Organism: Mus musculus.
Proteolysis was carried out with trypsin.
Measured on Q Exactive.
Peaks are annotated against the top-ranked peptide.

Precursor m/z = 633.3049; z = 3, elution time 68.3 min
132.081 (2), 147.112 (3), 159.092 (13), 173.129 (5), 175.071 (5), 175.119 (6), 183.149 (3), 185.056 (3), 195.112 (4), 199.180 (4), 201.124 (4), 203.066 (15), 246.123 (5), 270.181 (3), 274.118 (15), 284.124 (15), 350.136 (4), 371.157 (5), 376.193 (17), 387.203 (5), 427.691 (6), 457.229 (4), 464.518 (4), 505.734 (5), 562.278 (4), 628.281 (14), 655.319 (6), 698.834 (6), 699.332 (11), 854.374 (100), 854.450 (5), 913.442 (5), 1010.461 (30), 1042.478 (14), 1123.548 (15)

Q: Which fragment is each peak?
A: 159.092 immonium W, 173.129 int(SL-CO), 175.071 a2+, 175.119 y1+, 185.056 b2-H2O+, 201.124 int(SL), 203.066 b2+, 246.123 int(SW-CO), 270.181 int(LK[Formyl]), 274.118 int(SW), 284.124 b3-H2O+, 371.157 b4-H2O+, 376.193 y4+, 387.203 int(LSW), 427.691 y8++, 505.734 y9++, 562.278 y10++, 628.281 y6+, 655.319 y11++, 698.834 y12++, 854.374 y8+, 1010.461 y9+, 1123.548 y10+

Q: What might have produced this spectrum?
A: DSVSLSWLK[Formyl]PEHDGGSR
Certainty: fairly confident, 90%
Could also be: none close

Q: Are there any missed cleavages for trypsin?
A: Zero.

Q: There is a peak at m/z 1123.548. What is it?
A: m/z 1123.548 is due to y10+, that is, the last 10 residues (LKPEHDGGSR), charge 1+.

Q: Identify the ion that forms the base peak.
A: m/z 854.374, ion y8+, the last 8 residues (PEHDGGSR), charge 1+.

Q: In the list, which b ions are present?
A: b2.